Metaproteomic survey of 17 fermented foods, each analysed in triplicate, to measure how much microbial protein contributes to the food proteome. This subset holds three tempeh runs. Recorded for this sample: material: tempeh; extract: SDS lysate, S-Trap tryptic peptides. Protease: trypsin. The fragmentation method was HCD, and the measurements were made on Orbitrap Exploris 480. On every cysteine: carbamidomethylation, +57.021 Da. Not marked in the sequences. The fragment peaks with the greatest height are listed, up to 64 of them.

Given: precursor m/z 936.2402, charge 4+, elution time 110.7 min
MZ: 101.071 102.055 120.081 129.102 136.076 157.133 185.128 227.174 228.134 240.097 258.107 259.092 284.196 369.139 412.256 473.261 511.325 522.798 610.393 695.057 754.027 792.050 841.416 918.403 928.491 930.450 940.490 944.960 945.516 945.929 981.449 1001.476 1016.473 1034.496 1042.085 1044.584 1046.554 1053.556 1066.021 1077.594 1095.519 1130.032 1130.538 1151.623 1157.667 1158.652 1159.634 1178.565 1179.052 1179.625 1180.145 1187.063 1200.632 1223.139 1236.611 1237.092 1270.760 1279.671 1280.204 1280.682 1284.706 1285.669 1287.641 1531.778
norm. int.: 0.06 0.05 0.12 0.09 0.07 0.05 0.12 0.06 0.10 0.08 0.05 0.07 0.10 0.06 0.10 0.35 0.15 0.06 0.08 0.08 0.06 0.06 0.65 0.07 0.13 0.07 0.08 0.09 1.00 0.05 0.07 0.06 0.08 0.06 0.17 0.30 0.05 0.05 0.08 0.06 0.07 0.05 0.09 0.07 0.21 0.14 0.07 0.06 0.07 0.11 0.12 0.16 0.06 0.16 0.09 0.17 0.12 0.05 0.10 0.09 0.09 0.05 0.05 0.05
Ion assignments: [(101.07, "immonium Q"), (102.06, "immonium E"), (120.08, "immonium F"), (129.10, "y1-H2O"), (157.13, "a2"), (185.13, "b2"), (227.17, "LI internal"), (228.13, "VQ internal"), (240.10, "QE-H2O internal"), (258.11, "QE internal"), (284.20, "b3"), (412.26, "b4"), (473.26, "y9++"), (511.33, "b5"), (522.80, "y10++"), (610.39, "b6"), (928.49, "y9-NH3"), (945.52, "y9"), (1044.58, "y10"), (1130.03, "b20++"), (1130.54, "b20++ isotope"), (1157.67, "y11"), (1187.06, "b22++"), (1270.76, "y12")]
ID: ALVQVVNCN[Deamidated]GERVFDGELQEGGVLIVPQNFAVAAK (doubtful, 35%); ALVQVVN[Deamidated]CNGERVFDGELQEGGVLIVPQNFAVAAK (doubtful, 5%)